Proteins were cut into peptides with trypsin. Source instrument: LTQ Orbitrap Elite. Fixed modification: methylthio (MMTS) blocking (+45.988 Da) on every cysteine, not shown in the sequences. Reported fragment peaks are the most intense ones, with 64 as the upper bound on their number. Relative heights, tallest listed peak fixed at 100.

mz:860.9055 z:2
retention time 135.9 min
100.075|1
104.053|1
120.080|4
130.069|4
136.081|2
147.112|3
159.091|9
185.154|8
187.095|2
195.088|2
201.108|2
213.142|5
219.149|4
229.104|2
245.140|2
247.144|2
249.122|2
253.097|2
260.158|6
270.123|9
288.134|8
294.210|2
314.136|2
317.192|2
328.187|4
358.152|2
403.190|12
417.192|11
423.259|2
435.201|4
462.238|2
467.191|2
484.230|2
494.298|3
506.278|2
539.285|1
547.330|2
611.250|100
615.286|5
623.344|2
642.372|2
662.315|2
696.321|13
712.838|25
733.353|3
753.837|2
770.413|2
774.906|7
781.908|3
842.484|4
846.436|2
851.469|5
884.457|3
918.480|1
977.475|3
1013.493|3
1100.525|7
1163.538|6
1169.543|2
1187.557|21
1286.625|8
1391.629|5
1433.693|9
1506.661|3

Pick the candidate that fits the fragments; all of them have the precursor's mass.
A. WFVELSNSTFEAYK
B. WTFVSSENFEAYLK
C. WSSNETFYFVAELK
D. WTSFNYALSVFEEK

B, i.e. WTFVSSENFEAYLK. Matched b and y ions per candidate: 1 for A, 13 for B, 1 for C and 4 for D.

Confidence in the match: fairly high
Peak labels: 120.080: imm(F), 147.112: y1, 159.091: imm(W), 270.123: b2-H2O, 288.134: b2, 417.192: b3-H2O, 423.259: y3, 435.201: b3, 494.298: y4, 623.344: y5, 770.413: y6, 884.457: y7, 1013.493: y8, 1100.525: y9, 1169.543: y10-H2O, 1187.557: y10, 1286.625: y11, 1433.693: y12